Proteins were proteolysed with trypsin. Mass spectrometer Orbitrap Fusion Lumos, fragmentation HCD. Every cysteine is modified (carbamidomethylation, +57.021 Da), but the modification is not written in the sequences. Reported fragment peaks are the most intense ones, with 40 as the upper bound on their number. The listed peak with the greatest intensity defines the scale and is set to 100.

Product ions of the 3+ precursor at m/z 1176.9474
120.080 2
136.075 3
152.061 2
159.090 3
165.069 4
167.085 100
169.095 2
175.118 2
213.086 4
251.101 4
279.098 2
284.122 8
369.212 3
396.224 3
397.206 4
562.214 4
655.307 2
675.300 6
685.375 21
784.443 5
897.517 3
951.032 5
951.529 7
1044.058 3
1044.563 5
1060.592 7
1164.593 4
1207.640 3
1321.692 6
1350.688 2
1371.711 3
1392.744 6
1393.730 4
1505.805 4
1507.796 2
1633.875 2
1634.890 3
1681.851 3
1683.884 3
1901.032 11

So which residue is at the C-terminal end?
Arginine, written R.

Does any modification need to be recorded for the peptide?
No, nothing to report.

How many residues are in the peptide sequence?
The peptide has 29 residues.

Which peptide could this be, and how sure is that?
{"DYPDALITNYYLWPAVQLANFYLVPLHYR": "fairly high"}

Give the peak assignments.
120.080 F immonium, 136.075 Y immonium, 159.090 W immonium, 175.118 y1, 251.101 a2, 279.098 b2, 284.122 internal-PDA, 396.224 internal-PAVQ, 397.206 internal-PDAL, 562.214 b5, 675.300 b6, 685.375 y5, 784.443 y6, 897.517 y7, 951.032 y16++, 951.529 y16++ isotope, 1044.058 y17++, 1044.563 y17++ isotope, 1060.592 y8, 1207.640 y9, 1321.692 y10, 1392.744 y11, 1505.805 y12, 1633.875 y13, 1634.890 y13 isotope, 1901.032 y16

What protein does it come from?
Mitochondrial inner membrane protein Mpv17 (MPV17, P39210), residues 126 to 154.